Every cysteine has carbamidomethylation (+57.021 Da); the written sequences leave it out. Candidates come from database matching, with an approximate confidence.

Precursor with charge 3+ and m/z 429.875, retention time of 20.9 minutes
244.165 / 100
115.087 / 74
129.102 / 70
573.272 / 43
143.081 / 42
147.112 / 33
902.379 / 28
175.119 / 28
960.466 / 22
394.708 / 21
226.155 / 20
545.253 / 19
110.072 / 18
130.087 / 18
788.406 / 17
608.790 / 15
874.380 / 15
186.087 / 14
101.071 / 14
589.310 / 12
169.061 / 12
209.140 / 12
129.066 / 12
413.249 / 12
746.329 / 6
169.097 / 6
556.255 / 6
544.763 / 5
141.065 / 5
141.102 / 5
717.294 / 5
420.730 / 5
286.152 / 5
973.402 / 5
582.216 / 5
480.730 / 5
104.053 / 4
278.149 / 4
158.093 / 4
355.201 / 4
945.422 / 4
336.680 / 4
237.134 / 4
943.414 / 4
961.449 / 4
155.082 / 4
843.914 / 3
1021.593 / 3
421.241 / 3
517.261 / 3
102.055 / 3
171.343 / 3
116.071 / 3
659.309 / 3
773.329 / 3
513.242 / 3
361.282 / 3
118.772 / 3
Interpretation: AAGQGDMRQEPK
Probability: 99%
PTMs: none | Chemical formula: C51H86N18O19S | Matched intensity: 66% | Bonds covered: 7 of 11 | From protein: High mobility group nucleosome-binding domain-containing protein 5 (HMGN5, P82970) | Protein positions: 6-17 | Species: Homo sapiens | Observed mass: 1286.603 Da
Peak annotations: 101.071 -> Imm-Q; 102.055 -> Imm-E; 104.053 -> Imm-M; 115.087 -> a2+; 129.066 -> int. AG; 129.102 -> y1-H2O+; 130.087 -> y1-NH3+; 143.081 -> b2+; 147.112 -> y1+; 158.093 -> int. GQ-CO; 186.087 -> int. GQ; 226.155 -> y2-H2O+; 244.165 -> y2+; 355.201 -> y3-H2O+; 394.708 -> y6++; 480.730 -> y8++; 544.763 -> y9++; 545.253 -> int. MRQE; 573.272 -> y10++; 608.790 -> y11++; 788.406 -> y6+

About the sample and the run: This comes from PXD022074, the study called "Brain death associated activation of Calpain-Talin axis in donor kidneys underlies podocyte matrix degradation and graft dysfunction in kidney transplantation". Organism of origin: Homo sapiens. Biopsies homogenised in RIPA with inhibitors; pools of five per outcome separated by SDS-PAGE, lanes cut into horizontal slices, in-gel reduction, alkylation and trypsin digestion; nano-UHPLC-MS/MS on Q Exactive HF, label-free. Experimental condition: run type: fraction series; material: kidney cortex biopsy, pooled; fraction: gel slice 13. Protein cleavage by trypsin. The data come from Q Exactive HF.